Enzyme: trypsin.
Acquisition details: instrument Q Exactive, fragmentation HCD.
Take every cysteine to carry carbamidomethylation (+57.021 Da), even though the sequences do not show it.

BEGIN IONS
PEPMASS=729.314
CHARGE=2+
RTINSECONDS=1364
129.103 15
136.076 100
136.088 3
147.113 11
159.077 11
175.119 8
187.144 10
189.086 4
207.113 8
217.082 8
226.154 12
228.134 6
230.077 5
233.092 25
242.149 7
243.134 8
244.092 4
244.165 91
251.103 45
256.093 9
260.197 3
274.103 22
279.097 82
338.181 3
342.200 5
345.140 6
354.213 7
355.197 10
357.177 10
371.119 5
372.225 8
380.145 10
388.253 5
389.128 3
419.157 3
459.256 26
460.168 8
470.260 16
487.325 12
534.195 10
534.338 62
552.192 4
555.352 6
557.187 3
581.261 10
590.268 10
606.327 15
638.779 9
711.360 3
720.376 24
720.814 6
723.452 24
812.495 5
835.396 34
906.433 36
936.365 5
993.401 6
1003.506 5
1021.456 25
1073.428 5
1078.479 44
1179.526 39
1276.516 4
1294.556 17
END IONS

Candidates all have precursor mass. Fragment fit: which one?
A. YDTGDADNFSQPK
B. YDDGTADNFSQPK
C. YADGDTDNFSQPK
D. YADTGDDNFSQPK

It's A: YDTGDADNFSQPK.

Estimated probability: 99%
Peak annotations: 129.103 = y1-H2O, 136.076 = immonium Y, 147.113 = y1, 159.077 = internal-TG, 189.086 = internal-DT-CO, 217.082 = internal-DT, 226.154 = y2-H2O, 230.077 = internal-DN, 244.092 = internal-GDA, 244.165 = y2, 251.103 = a2, 256.093 = internal-DTG-H2O, 274.103 = internal-DTG, 279.097 = b2, 345.140 = internal-TGDA, 354.213 = y3-H2O, 355.197 = y3-NH3, 372.225 = y3, 380.145 = b3, 389.128 = internal-DTGD, 419.157 = b4-H2O, 459.256 = y4, 552.192 = b5, 581.261 = y11-H2O^2, 590.268 = y11^2, 606.327 = y5, 638.779 = y12-H2O^2, 835.396 = y7, 906.433 = y8, 1021.456 = y9, 1078.479 = y10, 1179.526 = y11, 1294.556 = y12